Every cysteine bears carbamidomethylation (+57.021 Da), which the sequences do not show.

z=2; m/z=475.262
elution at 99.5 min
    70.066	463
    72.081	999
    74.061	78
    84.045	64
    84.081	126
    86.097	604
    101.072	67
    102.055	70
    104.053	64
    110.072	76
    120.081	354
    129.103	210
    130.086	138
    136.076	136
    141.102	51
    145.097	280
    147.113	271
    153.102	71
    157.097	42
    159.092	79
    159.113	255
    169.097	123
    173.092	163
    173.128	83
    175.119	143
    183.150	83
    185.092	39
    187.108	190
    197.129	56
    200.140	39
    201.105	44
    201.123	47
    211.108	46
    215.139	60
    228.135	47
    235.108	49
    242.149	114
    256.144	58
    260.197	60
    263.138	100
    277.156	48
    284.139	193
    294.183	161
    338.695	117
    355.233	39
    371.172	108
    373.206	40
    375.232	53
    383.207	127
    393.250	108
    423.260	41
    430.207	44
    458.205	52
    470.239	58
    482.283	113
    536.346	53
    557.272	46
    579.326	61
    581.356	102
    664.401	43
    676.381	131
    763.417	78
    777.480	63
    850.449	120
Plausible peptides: {"VSSPWVFK": 0.99}
Formula: C47H68N10O11 | From protein: Major facilitator superfamily (MFS) profile domain-containing protein (CELE_T08B1.1, A0A0K3AVV4) | Protein positions: 594-601 | Organism: Caenorhabditis elegans | Precursor neutral mass: 948.509 Da | Residues the ladder does not order: none
Fragment ions:
m/z 70.066: imm P
m/z 72.081: imm V
m/z 84.081: imm K-NH3
m/z 120.081: imm F
m/z 129.103: y1-H2O
m/z 130.086: y1-NH3
m/z 147.113: y1
m/z 157.097: internal SP-CO
m/z 159.092: imm W
m/z 159.113: a2
m/z 169.097: b2-H2O
m/z 185.092: internal SP
m/z 187.108: b2
m/z 256.144: internal PW-CO
m/z 277.156: y2-NH3
m/z 284.139: internal PW
m/z 294.183: y2
m/z 338.695: y5²⁺
m/z 371.172: internal SPW
m/z 373.206: y6-H2O²⁺
m/z 383.207: internal PWV
m/z 393.250: y3
m/z 458.205: internal SSPW
m/z 470.239: internal SPWV
m/z 557.272: b5
m/z 579.326: y4
m/z 676.381: y5
m/z 763.417: y6
m/z 850.449: y7

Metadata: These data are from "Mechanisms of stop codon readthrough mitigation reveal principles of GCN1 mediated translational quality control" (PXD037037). Species in the dataset: Caenorhabditis elegans and Homo sapiens. Peptides were generated by digestion with trypsin. The spectra come from Q Exactive HF, and fragmentation was by HCD.